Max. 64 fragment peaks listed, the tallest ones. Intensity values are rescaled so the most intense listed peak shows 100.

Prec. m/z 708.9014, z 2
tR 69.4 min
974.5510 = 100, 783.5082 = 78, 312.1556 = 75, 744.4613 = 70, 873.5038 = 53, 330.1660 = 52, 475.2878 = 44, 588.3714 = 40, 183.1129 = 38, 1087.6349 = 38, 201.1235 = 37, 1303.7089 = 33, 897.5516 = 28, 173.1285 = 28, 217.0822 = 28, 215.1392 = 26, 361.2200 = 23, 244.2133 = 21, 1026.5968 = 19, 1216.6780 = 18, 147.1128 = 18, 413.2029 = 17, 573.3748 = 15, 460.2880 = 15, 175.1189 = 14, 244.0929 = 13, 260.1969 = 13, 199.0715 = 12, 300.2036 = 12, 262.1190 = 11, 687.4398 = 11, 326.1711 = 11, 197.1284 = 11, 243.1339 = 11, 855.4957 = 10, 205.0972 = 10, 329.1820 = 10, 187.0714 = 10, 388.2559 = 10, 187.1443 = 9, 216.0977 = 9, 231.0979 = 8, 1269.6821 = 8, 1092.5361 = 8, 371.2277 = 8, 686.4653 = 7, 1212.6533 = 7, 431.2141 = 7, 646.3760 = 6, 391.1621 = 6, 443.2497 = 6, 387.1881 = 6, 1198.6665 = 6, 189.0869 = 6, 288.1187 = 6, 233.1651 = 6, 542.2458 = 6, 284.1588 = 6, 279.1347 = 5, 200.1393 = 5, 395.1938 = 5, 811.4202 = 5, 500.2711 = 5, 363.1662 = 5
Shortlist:
1. ISELTEGVLSQLK, probability 99%
PTMs: none
Molecular formula: C62H109N15O22
Calculated mass: 1415.7872 Da
Mass error: +0.8 ppm
Intensity explained: 70%
Backbone bonds with an ion: 12 of 12
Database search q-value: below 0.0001
Protein: MMS19 nucleotide excision repair protein (EHI_129310, C4M9W4)
Precursor neutral mass: 1415.788 Da
Interpreted peaks:
- y1, 147.1128
- y2, 260.1969
- y3, 388.2559
- y4, 475.2878
- y5, 588.3714
- y6, 687.4398
- y7, 744.4613
- y8, 873.5038
- y9, 974.5510
- y10, 1087.6349
- y11, 1216.6780
- y12, 1303.7089
- b2, 201.1235
- b3, 330.1660
- b4, 443.2497
- y3-NH3, 371.2277
- y8-H2O, 855.4957
- y11-H2O, 1198.6665
- b2-H2O, 183.1129
- b3-H2O, 312.1556
- b8-H2O, 811.4202
- a2, 173.1285
- EG internal, 187.0714
- LT-CO internal, 187.1443
- SE-CO internal, 189.0869
- LT-H2O internal, 197.1284
- SE-H2O internal, 199.0715
- LT internal, 215.1392
- SQ internal, 216.0977
- SE internal, 217.0822
- TE internal, 231.0979
- EL internal, 243.1339
- TEG internal, 288.1187
- LSQ internal, 329.1820
- TEGV internal, 387.1881
- SELT internal, 431.2141

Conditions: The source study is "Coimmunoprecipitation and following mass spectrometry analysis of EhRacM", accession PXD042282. Taxonomy: Entamoeba histolytica HM-1:IMSS. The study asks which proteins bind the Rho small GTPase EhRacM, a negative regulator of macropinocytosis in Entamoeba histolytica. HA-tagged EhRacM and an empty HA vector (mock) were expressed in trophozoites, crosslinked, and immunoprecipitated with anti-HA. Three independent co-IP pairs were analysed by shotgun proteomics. The sample: strain: HM-1:IMSS; material: trophozoites; genotype: HA-EhRacM overexpression; treatment: DSP crosslinking; medium: BIS medium; extract: anti-HA co-immunoprecipitation eluate. The proteins underwent trypsin digestion. Instrument | Orbitrap Fusion Lumos.